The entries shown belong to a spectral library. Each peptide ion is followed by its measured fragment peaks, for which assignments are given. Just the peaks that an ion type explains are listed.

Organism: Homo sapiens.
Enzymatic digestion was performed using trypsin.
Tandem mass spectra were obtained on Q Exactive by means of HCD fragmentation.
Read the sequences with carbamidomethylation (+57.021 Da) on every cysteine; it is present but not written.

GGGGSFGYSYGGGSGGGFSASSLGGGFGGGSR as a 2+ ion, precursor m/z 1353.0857
136.076 12 immonium Y
175.119 13 y1
316.125 10 b5
319.174 10 y3
376.196 18 y4
433.216 42 y5
445.184 13 b6-H2O
502.205 16 b7-H2O
580.286 17 y6
637.305 25 y7
665.268 24 b8-H2O
694.327 31 y8
751.348 100 y9
864.432 31 y10
951.466 42 y11
1038.497 50 y12
1109.532 29 y13
1196.566 45 y14
1343.633 12 y15
1400.655 15 y16
1401.659 16 y16 13C
1457.681 21 y17
1514.695 34 y18
1515.701 34 y18 13C
1601.730 21 y19
1658.752 21 y20
1659.751 26 y20 13C
1715.774 29 y21
1772.794 77 y22
1935.865 28 y23
1936.860 43 y23 13C
2242.957 12 y26
Reliability: confident